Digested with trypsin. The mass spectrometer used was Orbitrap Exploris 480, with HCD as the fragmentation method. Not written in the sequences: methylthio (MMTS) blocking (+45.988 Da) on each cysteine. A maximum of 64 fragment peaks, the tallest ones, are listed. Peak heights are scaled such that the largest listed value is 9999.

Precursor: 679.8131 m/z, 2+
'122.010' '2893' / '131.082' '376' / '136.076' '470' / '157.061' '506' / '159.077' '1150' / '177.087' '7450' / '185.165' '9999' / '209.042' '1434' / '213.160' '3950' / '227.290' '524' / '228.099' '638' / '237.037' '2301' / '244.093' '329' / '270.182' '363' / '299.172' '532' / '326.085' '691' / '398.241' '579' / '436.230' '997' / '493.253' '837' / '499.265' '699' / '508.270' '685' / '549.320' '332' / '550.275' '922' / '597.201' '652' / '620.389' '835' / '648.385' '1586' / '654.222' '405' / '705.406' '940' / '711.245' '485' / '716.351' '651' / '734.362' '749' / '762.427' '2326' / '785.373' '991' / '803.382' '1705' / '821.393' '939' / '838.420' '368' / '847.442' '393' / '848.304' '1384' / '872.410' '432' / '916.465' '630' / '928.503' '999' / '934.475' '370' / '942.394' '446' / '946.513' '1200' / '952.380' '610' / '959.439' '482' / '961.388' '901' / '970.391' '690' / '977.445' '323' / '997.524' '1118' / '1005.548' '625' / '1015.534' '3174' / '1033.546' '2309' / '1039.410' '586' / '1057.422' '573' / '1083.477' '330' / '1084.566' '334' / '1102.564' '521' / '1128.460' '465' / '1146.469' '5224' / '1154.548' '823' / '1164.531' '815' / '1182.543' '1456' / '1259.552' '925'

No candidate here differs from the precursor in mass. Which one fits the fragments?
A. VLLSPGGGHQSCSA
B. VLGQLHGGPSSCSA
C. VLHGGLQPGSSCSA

Candidate B. Compare the matched b and y ions: 8 for A, 18 for B and 11 for C.

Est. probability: 0.99
Peak labels: 177.087 is y2 | 326.085 is y3 | 597.201 is y6 | 654.222 is y7 | 711.245 is y8 | 848.304 is y9 | 961.388 is y10 | 1146.469 is y12 | 1259.552 is y13 | 213.160 is b2 | 270.182 is b3 | 398.241 is b4 | 648.385 is b6 | 705.406 is b7 | 762.427 is b8 | 946.513 is b10 | 1033.546 is b11 | 1182.543 is b12 | 159.077 is y2-H2O | 1128.460 is y12-H2O | 928.503 is b10-H2O | 1015.534 is b11-H2O | 508.270 is b11-H2O^2 | 1164.531 is b12-H2O | 185.165 is a2 | 620.389 is a6 | 1005.548 is a11 | 1154.548 is a12 | 209.042 is internal SC-CO | 237.037 is internal SC | 299.172 is internal LGQ | 436.230 is internal GQLH